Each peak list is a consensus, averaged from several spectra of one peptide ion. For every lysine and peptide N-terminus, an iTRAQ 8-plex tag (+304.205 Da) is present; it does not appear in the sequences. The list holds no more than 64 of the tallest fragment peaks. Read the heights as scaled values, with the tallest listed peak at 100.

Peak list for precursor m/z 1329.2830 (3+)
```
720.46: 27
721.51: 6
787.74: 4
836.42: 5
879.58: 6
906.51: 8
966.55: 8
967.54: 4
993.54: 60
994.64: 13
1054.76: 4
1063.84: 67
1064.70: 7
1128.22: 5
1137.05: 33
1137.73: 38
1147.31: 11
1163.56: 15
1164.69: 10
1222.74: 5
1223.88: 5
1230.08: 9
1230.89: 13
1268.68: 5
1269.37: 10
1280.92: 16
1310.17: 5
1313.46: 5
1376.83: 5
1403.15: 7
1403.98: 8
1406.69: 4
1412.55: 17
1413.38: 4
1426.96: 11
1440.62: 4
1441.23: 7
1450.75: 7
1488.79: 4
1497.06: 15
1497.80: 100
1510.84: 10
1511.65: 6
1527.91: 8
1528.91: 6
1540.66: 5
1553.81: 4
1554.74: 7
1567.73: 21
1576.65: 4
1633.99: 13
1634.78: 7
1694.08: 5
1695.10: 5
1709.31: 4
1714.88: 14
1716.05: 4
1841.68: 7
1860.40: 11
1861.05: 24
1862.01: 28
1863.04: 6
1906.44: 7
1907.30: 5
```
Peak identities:
720.46  y6
906.51  y8
993.54  y9
1163.56  y11
1450.75  y14
1063.84  y20^2
1137.05  y21^2
1230.08  y23^2
1280.92  y24^2
1510.84  y28^2
879.58  b6
966.55  b7
1426.96  b11
1527.91  b12
1861.05  b15
1147.31  b19^2
1268.68  b21^2
1376.83  b23^2
1412.55  b24^2
1497.06  b26^2
1633.99  b29^2
1906.44  b34^2
1128.22  y21-H2O^2
721.51  y6 isotope
967.54  b7 isotope
994.64  y9 isotope
1164.69  y11 isotope
1528.91  b12 isotope
1862.01  b15 isotope
Likeliest peptide: GPFSGESPSYLTGEFPGDYGWDTAGLSADPETFAR, very likely
Molecular formula: C173[13C]7H253N42[15N]O60; Explained intensity: 56%

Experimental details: The sample analysed here came from Arabidopsis thaliana. For these spectra the fragmentation method was CID. Fragment m/z values are accurate only to about 0.5.